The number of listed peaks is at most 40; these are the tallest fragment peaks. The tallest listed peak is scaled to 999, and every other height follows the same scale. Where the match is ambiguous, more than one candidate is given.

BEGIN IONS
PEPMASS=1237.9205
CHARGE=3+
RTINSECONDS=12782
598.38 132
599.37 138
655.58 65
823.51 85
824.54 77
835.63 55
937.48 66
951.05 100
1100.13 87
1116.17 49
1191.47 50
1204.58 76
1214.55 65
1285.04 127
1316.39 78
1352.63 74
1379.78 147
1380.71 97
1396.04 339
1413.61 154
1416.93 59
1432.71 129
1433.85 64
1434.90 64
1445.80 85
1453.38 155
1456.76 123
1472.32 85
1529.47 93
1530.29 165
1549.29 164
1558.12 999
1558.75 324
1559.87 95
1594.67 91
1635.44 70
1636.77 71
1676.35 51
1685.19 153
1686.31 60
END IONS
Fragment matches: no assignments
Suggested sequence: no reliable match
Precursor neutral mass: 3710.740 Da

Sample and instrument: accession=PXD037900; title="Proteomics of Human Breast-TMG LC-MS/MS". Sample details: organism: Homo sapiens; material: decellularized breast tissue extracellular matrix; method: nanoLC-MS/MS, LTQ-Orbitrap Elite. The peptides result from digestion with trypsin. The fragments were produced by CID. Fragment tolerance: 0.5 m/z.